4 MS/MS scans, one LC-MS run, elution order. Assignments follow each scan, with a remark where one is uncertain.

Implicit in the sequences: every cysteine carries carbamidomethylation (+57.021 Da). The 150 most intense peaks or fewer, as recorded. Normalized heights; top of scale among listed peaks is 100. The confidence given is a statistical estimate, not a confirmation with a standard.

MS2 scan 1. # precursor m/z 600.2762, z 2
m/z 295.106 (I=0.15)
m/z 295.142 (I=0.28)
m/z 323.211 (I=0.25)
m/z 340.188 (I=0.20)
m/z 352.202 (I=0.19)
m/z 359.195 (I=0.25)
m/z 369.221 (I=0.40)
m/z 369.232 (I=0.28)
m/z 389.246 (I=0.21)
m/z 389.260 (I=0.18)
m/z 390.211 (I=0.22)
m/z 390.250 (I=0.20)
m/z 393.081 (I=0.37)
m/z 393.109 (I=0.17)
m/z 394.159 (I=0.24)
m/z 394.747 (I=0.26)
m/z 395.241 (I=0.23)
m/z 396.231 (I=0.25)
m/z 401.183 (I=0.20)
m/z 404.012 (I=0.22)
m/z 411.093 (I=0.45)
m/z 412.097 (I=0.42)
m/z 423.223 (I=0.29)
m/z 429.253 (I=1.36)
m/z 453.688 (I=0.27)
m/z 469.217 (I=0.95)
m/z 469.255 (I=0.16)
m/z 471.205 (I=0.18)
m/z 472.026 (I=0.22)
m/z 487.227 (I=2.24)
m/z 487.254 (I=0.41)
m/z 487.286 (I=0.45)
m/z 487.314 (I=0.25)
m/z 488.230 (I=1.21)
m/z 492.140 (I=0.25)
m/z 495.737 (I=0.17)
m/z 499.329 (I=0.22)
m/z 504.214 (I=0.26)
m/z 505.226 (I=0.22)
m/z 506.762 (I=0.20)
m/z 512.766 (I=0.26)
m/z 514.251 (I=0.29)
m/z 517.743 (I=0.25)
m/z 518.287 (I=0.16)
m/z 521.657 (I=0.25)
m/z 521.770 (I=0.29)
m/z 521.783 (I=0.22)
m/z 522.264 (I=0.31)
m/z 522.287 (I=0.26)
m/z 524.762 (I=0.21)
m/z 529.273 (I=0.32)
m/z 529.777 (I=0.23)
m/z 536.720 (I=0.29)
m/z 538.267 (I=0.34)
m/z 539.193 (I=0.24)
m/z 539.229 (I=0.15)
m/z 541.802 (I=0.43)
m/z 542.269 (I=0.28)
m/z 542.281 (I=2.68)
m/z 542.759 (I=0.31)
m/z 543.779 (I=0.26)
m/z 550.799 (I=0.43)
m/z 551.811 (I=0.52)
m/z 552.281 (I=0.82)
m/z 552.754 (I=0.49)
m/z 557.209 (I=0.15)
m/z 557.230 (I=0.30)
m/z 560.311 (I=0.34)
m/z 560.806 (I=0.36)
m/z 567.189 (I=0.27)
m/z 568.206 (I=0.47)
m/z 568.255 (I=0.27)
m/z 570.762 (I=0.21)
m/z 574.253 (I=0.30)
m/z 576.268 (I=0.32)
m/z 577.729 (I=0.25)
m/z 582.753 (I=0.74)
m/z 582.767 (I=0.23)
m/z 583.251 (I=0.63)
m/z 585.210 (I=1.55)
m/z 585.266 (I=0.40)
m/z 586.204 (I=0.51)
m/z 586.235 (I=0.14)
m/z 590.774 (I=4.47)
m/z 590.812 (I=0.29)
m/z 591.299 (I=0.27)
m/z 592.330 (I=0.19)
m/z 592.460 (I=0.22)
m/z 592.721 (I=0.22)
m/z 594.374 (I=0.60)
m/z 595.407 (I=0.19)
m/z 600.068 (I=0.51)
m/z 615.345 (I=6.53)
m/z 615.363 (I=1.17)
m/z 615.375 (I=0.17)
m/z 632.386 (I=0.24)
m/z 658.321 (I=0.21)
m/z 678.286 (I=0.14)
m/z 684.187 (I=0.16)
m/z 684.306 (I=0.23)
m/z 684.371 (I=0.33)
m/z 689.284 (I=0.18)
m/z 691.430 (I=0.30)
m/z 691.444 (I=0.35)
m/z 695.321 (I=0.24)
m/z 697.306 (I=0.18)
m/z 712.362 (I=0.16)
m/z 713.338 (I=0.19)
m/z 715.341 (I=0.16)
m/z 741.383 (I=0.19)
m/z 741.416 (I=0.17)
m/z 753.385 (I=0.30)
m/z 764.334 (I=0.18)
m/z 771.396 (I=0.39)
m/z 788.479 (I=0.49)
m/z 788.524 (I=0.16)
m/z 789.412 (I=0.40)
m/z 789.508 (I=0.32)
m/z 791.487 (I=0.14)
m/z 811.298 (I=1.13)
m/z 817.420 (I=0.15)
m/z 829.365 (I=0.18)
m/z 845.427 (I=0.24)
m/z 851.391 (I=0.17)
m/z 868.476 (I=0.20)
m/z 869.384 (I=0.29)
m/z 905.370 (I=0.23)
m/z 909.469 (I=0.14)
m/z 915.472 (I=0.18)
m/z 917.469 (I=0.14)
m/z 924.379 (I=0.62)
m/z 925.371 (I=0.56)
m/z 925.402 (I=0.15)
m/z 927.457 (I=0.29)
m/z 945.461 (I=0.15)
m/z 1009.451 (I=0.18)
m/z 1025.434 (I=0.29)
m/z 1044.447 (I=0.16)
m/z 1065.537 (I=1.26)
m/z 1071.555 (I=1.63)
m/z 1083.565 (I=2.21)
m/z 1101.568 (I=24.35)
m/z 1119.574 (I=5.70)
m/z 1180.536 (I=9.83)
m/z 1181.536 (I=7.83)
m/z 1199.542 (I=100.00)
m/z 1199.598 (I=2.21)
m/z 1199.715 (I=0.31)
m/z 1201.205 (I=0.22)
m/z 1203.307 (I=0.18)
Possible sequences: {"SSRSS[Phospho]PELTR": "very low", "SS[Phospho]RSSPELTR": "very low", "SSRS[Phospho]SPELTR": "very low", "S[Phospho]SRSSPELTR": "very low"}
Positional isomers that this scan does not fully resolve.
Identified fragments (best match):
| m/z | ion |
|---|---|
| 389.246 | y3 |
| 401.183 | b4-NH3 |
| 453.688 | b8-H2O++ |
| 487.227 | b5-H3PO4 |
| 504.214 | b9-H2O++ |
| 518.287 | y4 |
| 557.209 | a5 |
| 567.189 | b5-H2O |
| 585.210 | b5 |
| 615.345 | y5 |
| 684.371 | y6-H3PO4 |
| 764.334 | y6-H2O |
| 771.396 | y7-H3PO4 |
| 811.298 | b7 |
| 869.384 | y7 |
| 924.379 | b8 |
| 927.457 | b9-H3PO4 |
| 1025.434 | b9 |
| 1199.542 | precursor |

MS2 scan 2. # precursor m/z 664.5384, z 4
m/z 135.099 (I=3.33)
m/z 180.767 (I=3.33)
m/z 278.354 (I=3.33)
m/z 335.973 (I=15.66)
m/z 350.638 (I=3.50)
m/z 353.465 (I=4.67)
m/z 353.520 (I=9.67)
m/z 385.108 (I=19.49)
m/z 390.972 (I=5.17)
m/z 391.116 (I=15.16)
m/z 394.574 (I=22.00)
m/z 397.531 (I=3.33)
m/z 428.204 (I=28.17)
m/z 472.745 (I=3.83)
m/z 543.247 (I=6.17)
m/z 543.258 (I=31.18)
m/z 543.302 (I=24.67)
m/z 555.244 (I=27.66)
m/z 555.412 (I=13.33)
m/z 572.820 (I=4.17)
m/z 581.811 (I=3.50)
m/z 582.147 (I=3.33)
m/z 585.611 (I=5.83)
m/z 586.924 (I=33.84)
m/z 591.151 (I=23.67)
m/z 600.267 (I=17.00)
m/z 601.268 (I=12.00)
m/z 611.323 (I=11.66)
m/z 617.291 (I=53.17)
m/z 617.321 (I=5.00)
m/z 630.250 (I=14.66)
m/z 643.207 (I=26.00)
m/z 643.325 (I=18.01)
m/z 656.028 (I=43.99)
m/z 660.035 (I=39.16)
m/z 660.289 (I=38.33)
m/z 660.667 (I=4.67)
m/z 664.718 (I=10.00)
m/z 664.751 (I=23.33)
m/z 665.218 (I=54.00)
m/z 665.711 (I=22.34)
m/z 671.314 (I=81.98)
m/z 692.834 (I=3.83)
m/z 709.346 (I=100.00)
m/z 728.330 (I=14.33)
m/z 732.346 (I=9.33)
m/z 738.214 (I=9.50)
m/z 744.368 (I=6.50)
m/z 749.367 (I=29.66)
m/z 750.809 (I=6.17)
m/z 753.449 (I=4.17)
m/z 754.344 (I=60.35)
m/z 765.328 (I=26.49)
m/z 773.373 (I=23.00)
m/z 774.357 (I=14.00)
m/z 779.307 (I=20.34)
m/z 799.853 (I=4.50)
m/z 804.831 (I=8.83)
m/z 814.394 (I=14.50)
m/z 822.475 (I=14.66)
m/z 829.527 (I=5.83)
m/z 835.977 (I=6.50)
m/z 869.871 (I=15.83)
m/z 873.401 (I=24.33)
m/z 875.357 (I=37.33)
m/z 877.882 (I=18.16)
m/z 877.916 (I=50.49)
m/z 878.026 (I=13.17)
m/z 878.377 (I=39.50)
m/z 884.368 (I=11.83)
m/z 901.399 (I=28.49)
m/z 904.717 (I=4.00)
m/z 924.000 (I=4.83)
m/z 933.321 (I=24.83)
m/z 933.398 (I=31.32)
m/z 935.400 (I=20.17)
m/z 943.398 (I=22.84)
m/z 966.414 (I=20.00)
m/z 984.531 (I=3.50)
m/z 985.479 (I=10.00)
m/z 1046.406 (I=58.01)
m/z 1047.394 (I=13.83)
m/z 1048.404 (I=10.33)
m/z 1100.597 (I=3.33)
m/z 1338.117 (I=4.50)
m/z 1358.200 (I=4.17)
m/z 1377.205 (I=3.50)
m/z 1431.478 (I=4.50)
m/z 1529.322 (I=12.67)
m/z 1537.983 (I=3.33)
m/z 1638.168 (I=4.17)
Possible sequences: {"REEGAGATEPEY[Phospho]YHYIPPAHCK": "low", "REEGAGATEPEYY[Phospho]HYIPPAHCK": "low"}
Positional isomers that this scan does not fully resolve.
Species: Homo sapiens
Identified fragments (best match):
| m/z | ion |
|---|---|
| 543.247 | b5 |
| 555.244 | b11-H2O++ |
| 600.267 | b6 |
| 601.268 | b6 iso1 |
| 660.035 | precursor-H2O++++ |
| 660.289 | precursor-NH3++++ |
| 671.314 | b7 |
| 709.346 | y6 |
| 754.344 | b8-H2O |
| 873.401 | a9 |
| 877.882 | y13++ |
| 884.368 | b9-NH3 |
| 901.399 | b9 |
| 933.321 | internal PEY[Phospho]YHY |
| 933.398 | y14-H2O++ |
| 985.479 | y8 |

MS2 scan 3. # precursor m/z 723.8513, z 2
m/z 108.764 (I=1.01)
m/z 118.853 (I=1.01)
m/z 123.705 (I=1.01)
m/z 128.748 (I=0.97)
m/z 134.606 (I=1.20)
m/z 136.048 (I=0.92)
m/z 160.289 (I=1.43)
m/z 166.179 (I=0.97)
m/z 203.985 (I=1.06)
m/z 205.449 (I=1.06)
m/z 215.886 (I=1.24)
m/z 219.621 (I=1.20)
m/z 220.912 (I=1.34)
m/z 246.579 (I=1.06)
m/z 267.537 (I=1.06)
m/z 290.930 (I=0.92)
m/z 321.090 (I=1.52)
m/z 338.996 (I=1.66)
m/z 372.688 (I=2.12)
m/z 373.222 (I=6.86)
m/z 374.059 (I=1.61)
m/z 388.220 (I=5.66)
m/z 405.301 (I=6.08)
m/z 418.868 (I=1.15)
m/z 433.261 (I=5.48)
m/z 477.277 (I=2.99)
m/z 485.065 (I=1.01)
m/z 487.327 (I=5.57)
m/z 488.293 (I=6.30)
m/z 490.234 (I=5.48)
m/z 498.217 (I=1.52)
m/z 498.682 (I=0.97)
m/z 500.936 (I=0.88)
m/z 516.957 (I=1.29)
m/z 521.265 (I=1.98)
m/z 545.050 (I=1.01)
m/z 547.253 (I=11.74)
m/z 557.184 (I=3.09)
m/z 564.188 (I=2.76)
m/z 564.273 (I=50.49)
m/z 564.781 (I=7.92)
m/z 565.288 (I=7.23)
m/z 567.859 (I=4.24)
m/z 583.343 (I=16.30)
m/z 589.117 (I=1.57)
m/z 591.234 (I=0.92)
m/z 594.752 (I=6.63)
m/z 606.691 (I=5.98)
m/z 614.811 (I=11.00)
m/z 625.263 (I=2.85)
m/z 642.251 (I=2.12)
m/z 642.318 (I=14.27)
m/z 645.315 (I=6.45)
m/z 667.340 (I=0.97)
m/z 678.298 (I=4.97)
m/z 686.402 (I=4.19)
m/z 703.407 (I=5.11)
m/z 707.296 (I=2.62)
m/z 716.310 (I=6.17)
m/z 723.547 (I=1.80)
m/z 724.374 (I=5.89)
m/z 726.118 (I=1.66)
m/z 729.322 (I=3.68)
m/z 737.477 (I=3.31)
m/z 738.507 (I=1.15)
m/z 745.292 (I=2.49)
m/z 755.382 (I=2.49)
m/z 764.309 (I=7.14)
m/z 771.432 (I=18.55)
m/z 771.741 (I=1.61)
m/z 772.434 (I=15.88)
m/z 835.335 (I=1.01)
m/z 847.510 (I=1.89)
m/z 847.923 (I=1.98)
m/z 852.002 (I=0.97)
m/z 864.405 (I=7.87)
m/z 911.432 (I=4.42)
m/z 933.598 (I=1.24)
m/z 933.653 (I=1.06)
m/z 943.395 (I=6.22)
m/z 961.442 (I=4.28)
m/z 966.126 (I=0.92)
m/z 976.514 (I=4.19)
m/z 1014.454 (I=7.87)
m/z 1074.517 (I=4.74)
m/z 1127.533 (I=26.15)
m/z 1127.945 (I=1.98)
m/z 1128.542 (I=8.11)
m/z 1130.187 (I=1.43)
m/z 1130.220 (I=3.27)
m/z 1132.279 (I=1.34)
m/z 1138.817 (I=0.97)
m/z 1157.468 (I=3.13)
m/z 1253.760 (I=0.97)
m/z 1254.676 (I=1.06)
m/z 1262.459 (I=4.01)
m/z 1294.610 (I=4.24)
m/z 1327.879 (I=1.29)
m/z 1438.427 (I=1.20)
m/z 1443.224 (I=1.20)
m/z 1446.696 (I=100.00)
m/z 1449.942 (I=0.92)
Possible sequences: {"YGVIY[Phospho]STPLPEK": "high"}
Modifications: phosphorylation on Y5
Species: Homo sapiens
Order not shown by the fragments: G2-V3, S6-T7, P8-K12
Identified fragments:
| m/z | ion |
|---|---|
| 564.273 | y9++ |
| 583.343 | y5 |
| 642.318 | y11++ |
| 745.292 | b6-H2O |
| 771.432 | y7 |
| 772.434 | y7 iso1 |
| 943.395 | b8-H2O |
| 1014.454 | y8 |
| 1127.533 | y9 |
| 1128.542 | y9 iso1 |
| 1446.696 | precursor |

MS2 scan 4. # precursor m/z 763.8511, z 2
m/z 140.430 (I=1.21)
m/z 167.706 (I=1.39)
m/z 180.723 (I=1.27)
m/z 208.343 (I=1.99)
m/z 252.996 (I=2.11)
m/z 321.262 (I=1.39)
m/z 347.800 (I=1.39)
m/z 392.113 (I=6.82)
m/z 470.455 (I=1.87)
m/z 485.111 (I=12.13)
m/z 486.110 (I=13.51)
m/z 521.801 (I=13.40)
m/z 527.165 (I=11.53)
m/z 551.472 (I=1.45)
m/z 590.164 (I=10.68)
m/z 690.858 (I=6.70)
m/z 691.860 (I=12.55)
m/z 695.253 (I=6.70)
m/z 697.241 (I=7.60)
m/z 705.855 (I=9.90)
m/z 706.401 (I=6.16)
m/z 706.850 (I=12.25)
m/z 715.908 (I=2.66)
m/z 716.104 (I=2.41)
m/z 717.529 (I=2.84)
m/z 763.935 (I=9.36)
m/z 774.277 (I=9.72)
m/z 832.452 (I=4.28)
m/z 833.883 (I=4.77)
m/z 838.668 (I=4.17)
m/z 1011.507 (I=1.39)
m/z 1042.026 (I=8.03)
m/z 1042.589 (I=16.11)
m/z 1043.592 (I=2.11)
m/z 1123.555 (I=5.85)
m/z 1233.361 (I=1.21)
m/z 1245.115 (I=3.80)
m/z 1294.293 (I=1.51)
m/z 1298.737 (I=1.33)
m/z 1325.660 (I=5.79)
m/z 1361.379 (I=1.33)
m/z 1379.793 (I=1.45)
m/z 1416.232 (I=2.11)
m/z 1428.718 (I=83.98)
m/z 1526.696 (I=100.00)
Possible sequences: {"MS[Phospho]GEPIQTVESIR": "low"}
Identified fragments:
| m/z | ion |
|---|---|
| 485.111 | b4 |
| 521.801 | y9++ |
| 695.253 | b6 |
| 832.452 | y7 |
| 1042.589 | y9 |
| 1043.592 | y9 iso1 |
| 1526.696 | precursor |

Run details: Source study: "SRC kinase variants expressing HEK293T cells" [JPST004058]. The sample was prepared from Homo sapiens. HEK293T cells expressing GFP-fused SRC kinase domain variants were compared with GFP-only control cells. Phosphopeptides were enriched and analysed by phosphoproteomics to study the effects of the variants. The protease used was trypsin.